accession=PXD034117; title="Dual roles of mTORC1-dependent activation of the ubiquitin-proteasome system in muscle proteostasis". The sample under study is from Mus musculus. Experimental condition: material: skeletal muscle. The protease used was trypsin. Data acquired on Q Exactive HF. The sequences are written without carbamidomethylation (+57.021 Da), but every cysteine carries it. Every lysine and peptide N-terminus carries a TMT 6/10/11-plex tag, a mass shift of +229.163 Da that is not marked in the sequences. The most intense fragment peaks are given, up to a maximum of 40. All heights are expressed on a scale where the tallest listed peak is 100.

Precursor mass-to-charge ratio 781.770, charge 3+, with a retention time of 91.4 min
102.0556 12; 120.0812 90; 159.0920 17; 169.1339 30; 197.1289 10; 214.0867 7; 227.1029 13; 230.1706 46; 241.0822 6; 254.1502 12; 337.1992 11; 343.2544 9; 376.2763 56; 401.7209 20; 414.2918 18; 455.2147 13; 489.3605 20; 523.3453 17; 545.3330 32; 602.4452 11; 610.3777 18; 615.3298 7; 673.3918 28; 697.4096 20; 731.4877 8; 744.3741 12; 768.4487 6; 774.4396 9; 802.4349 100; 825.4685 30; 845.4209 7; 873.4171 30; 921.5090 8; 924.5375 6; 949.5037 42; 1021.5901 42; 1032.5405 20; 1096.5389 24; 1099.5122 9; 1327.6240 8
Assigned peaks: 102.06 immonium E; 120.08 immonium F; 169.13 PV-CO internal; 197.13 PV internal; 230.17 whole tag; 254.15 PVG internal; 343.25 b1; 376.28 y1; 414.29 b2; 523.35 y2; 545.33 b3; 610.38 y3; 673.39 b4; 697.41 y4; 768.45 y5; 774.44 a5; 802.43 b5; 825.47 y6; 921.51 a6; 924.54 y7; 949.50 b6; 1021.59 y8; 1032.54 b7-CH4SO; 1096.54 b7
Candidate: LAMQEFM[Oxidation]ILPVGASSFK (prob. 99%)
PTMs: oxidation on M7 | Matched intensity: 77% | Bonds covered: 15 of 16 | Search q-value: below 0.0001 | From protein: Beta-enolase (Eno3, P21550) | Organism: Mus musculus | Stretches of unproven order: none